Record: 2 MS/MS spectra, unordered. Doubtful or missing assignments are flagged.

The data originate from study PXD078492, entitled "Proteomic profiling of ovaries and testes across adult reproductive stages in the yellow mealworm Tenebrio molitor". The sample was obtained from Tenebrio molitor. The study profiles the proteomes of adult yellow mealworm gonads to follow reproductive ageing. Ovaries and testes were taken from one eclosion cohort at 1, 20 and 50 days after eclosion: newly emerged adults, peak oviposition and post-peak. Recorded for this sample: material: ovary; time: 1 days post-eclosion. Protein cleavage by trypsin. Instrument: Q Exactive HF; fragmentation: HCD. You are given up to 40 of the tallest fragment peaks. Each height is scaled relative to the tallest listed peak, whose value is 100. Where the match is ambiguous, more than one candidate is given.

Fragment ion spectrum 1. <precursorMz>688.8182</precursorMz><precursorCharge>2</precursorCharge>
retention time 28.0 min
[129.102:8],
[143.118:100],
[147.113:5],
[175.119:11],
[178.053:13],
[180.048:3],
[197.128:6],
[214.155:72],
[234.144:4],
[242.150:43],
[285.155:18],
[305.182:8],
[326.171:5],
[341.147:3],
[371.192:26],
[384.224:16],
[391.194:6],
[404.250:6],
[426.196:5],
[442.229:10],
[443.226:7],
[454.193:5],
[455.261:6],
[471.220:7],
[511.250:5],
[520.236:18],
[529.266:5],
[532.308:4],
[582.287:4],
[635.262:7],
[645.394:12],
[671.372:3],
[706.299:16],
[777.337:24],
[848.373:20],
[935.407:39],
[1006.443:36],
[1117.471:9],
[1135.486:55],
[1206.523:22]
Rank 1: [Carbamidomethyl]-LAEASAAADESER, probability 80%
Ions assigned: 175.119 y1 | 391.194 y3 | 520.236 y4 | 635.262 y5 | 706.299 y6 | 777.337 y7 | 848.373 y8 | 935.407 y9 | 1006.443 y10 | 1135.486 y11 | 1206.523 y12 | 242.150 b2 | 371.192 b3 | 442.229 b4 | 529.266 b5 | 1117.471 y11-18 | 511.250 b5-18 | 582.287 b6-18 | 143.118 a1 | 214.155 a2

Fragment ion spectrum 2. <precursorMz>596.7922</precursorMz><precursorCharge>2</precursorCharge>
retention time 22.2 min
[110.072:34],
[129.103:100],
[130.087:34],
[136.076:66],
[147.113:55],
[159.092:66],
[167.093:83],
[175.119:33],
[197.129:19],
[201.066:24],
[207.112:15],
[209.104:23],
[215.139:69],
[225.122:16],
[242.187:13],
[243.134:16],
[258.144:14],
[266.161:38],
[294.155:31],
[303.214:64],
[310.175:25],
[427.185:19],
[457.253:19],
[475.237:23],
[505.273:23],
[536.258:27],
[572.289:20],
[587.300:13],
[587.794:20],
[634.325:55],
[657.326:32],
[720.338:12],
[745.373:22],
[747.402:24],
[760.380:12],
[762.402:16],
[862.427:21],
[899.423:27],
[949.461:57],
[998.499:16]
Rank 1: H[Carbamidomethyl]VNQPSYYK, probability 55%; [Carbamidomethyl]-HVNQPSYYK, probability 30%
The doubt is over which residue is modified.
Ions assigned under the best match: 147.113 y1 | 310.175 y2 | 657.326 y5 | 899.423 y7 | 998.499 y8 | 294.155 b2 | 536.258 b4 | 720.338 b6 | 129.103 y1-18 | 130.087 y1-17 | 167.093 a1 | 266.161 a2 | 587.794 precursor-18^2+ | 110.072 imm. H | 136.076 imm. Y